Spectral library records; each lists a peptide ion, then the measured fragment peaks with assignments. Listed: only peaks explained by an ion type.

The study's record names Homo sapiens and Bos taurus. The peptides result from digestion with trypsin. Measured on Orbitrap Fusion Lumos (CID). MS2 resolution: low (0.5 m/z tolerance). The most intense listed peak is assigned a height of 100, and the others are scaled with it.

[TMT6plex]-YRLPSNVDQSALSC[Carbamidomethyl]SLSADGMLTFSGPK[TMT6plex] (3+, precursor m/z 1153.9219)
m/z 473.51 (I 23.1) "y2"
m/z 530.58 (I 38.0) "y3"
m/z 588.05 (I 69.3) "b8(2+)"
m/z 617.56 (I 46.4) "y4"
m/z 731.06 (I 15.7) "b11(2+)"
m/z 764.64 (I 45.1) "y5"
m/z 787.54 (I 14.5) "b12(2+)"
m/z 865.67 (I 70.6) "y6"
m/z 866.65 (I 30.6) "y6 iso1"
m/z 954.62 (I 22.8) "b15(2+)"
m/z 978.73 (I 51.6) "y7"
m/z 979.72 (I 23.2) "y7 iso1"
m/z 1011.13 (I 25.2) "b16(2+)"
m/z 1054.66 (I 23.0) "b17(2+)"
m/z 1081.14 (I 14.6) "b18-H2O(2+)"
m/z 1090.16 (I 14.2) "b18(2+)"
m/z 1166.77 (I 100.0) "y9"
m/z 1167.75 (I 60.9) "y9 iso1"
m/z 1174.76 (I 79.7) "b8"
m/z 1175.74 (I 48.6) "b8 iso1"
m/z 1176.19 (I 17.1) "b20(2+)"
m/z 1241.66 (I 30.8) "b21(2+)"
m/z 1281.77 (I 36.2) "y10"
m/z 1282.75 (I 21.9) "y10 iso1"
m/z 1298.19 (I 31.8) "b22(2+)"
m/z 1348.66 (I 16.2) "b23(2+)"
m/z 1352.73 (I 23.9) "y11"
m/z 1353.74 (I 16.5) "y11 iso1"
m/z 1422.23 (I 13.6) "b24(2+)"
m/z 1439.77 (I 35.4) "y12"
m/z 1440.75 (I 25.7) "y12 iso1"
m/z 1460.79 (I 14.6) "b11"
m/z 1466.20 (I 24.0) "b25(2+)"
m/z 1494.69 (I 16.2) "b26(2+)"
Est. probability: 99%

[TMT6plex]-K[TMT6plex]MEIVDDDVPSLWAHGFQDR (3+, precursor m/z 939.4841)
m/z 424.35 (I 9.4) "b3(2+)"
m/z 587.88 (I 24.1) "b6(2+)"
m/z 622.37 (I 24.6) "y5"
m/z 623.37 (I 6.9) "y5 iso1"
m/z 645.44 (I 21.6) "b7(2+)"
m/z 657.38 (I 34.9) "y11(2+)"
m/z 702.97 (I 100.0) "b8(2+)"
m/z 706.90 (I 22.1) "y12(2+)"
m/z 752.42 (I 60.7) "b9(2+)"
m/z 759.42 (I 30.1) "y6"
m/z 760.40 (I 11.2) "y6 iso1"
m/z 821.91 (I 5.9) "y14(2+)"
m/z 830.43 (I 29.3) "y7"
m/z 831.44 (I 14.3) "y7 iso1"
m/z 835.47 (I 5.8) "b11-H2O(2+)"
m/z 844.50 (I 6.1) "b11(2+)"
m/z 892.01 (I 10.2) "b12-H2O(2+)"
m/z 901.05 (I 7.8) "b12(2+)"
m/z 994.08 (I 6.7) "b13(2+)"
m/z 1016.48 (I 31.2) "y8"
m/z 1017.51 (I 18.5) "y8 iso1"
m/z 1030.03 (I 12.4) "b14(2+)"
m/z 1098.13 (I 8.3) "b15(2+)"
m/z 1174.70 (I 11.2) "b6"
m/z 1175.67 (I 6.6) "b6 iso1"
m/z 1216.60 (I 6.2) "y10"
m/z 1289.72 (I 8.2) "b7"
m/z 1313.65 (I 61.0) "y11"
m/z 1314.63 (I 48.5) "y11 iso1"
m/z 1322.14 (I 15.7) "b19(2+)"
m/z 1404.75 (I 25.4) "b8"
m/z 1405.71 (I 18.1) "b8 iso1"
m/z 1412.67 (I 9.3) "y12"
m/z 1413.68 (I 6.9) "y12 iso1"
m/z 1503.81 (I 25.8) "b9"
m/z 1504.77 (I 19.4) "b9 iso1"
Est. probability: 99%

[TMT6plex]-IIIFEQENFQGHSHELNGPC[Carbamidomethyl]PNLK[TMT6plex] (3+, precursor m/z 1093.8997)
m/z 343.29 (I 15.0) "b1"
m/z 376.33 (I 15.7) "y1"
m/z 456.38 (I 26.0) "b2"
m/z 569.51 (I 25.0) "b3"
m/z 700.53 (I 60.9) "y4"
m/z 701.54 (I 18.6) "y4 iso1"
m/z 716.53 (I 18.5) "b4"
m/z 843.50 (I 16.2) "b12(2+) or y5-NH3"
m/z 845.60 (I 30.7) "b5"
m/z 886.98 (I 18.1) "b13(2+)"
m/z 955.52 (I 15.4) "b14(2+) or b6-H2O"
m/z 957.57 (I 45.9) "y6"
m/z 958.59 (I 22.3) "y6 iso1"
m/z 973.62 (I 17.2) "b6"
m/z 1014.60 (I 100.0) "y7"
m/z 1015.64 (I 46.2) "y7 iso1"
m/z 1020.03 (I 42.3) "b15(2+)"
m/z 1032.51 (I 13.0) "y16(2+)"
m/z 1076.53 (I 16.8) "b16(2+)"
m/z 1102.66 (I 14.2) "b7"
m/z 1111.61 (I 13.0) "y8-NH3"
m/z 1128.64 (I 42.5) "y8"
m/z 1129.62 (I 21.6) "y8 iso1"
m/z 1134.05 (I 45.4) "b17(2+)"
m/z 1162.07 (I 18.5) "b18(2+)"
m/z 1216.72 (I 14.1) "b8"
m/z 1241.68 (I 36.5) "y9"
m/z 1242.69 (I 24.5) "y9 iso1"
m/z 1356.61 (I 16.0) "y21(2+)"
m/z 1363.75 (I 13.6) "b9"
m/z 1370.70 (I 18.7) "y10"
m/z 1371.70 (I 16.6) "y10 iso1"
m/z 1396.64 (I 12.9) "b22(2+)"
m/z 1413.17 (I 17.4) "y22(2+)"
m/z 1469.70 (I 27.9) "y23(2+)"
m/z 1491.75 (I 22.6) "b10"
m/z 1492.76 (I 15.6) "b10 iso1"
m/z 1507.76 (I 17.0) "y11"
m/z 1508.80 (I 13.9) "y11 iso1"
m/z 1594.77 (I 14.2) "y12"
Est. probability: 99%

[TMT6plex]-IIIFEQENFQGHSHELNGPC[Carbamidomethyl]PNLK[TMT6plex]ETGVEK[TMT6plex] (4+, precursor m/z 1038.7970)
m/z 456.43 (I 65.9) "b2"
m/z 569.52 (I 71.0) "b3"
m/z 661.46 (I 39.9) "y4"
m/z 716.55 (I 53.8) "b4"
m/z 762.54 (I 63.2) "y5"
m/z 845.59 (I 79.5) "b5"
m/z 846.60 (I 39.9) "b5 iso1"
m/z 887.00 (I 40.4) "b13(2+)"
m/z 888.18 (I 55.1) "y20(3+)"
m/z 891.61 (I 48.9) "y6"
m/z 973.68 (I 61.0) "b6"
m/z 1020.08 (I 41.9) "b15(2+)"
m/z 1057.60 (I 93.2) "y15(2+)"
m/z 1076.60 (I 41.8) "b16(2+)"
m/z 1102.70 (I 72.3) "b7"
m/z 1103.66 (I 63.0) "b7 iso1"
m/z 1122.12 (I 68.0) "y16(2+)"
m/z 1133.66 (I 65.8) "b17(2+)"
m/z 1190.63 (I 88.4) "y17(2+)"
m/z 1216.76 (I 81.2) "b8"
m/z 1217.69 (I 47.7) "b8 iso1"
m/z 1234.09 (I 100.0) "y18(2+)"
m/z 1270.98 (I 60.3) "y29(3+)"
m/z 1491.77 (I 46.9) "b10"
Est. probability: 99%